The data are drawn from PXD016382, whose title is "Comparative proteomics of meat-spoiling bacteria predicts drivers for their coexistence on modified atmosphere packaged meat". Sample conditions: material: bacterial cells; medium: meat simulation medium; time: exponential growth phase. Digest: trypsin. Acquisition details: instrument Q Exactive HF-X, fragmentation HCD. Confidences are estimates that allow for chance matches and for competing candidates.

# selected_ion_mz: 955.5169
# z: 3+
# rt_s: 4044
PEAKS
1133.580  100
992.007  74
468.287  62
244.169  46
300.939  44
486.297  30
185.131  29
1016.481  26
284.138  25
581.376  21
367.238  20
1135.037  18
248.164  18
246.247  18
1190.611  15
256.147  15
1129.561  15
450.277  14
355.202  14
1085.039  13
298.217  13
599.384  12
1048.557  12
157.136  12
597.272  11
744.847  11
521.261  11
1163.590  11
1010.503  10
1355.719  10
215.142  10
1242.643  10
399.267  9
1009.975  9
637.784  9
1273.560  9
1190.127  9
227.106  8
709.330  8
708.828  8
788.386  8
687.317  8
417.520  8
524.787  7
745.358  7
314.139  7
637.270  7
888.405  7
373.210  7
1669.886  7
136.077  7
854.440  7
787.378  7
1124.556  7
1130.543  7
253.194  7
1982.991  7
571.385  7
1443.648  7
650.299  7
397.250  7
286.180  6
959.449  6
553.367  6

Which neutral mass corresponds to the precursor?
A neutral mass of 2863.529 Da follows from (m/z − 1.00728) × 3.

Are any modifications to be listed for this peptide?
No, nothing to report.

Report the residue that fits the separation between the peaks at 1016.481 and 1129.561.
Peak-to-peak difference 113.080; matches leucine or isoleucine (L/I), residue mass 113.084.

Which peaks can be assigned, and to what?
248.164,y2
521.261,y5
650.299,y6
787.378,y7
888.405,y8
959.449,y9
1016.481,y10
1129.561,y11
1242.643,y12
1355.719,y13
1669.886,y15
1982.991,y18
992.007,y18++
1085.039,y19++
1133.580,y20++
1190.127,y21++
185.131,b2
298.217,b3
399.267,b4
486.297,b5
599.384,b6
1124.556,y20-H2O++
468.287,b5-H2O
581.376,b6-H2O
157.136,a2
571.385,a6
215.142,internal-IT
286.180,internal-AIT
314.139,internal-PTD
373.210,internal-AITS
597.272,internal-PWPTD

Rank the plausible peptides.
LAITSLPWPTDWQLLLGATHESADTK (strong)

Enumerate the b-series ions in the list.
b2, b3, b4, b5 and b6.

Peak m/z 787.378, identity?
You are looking at y7 at m/z 787.378, which corresponds to the last 7 residues (HESADTK), charge 1+.

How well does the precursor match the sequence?
The expected m/z is 955.4991, making the error +18.6 ppm.

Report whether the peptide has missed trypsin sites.
The peptide contains none.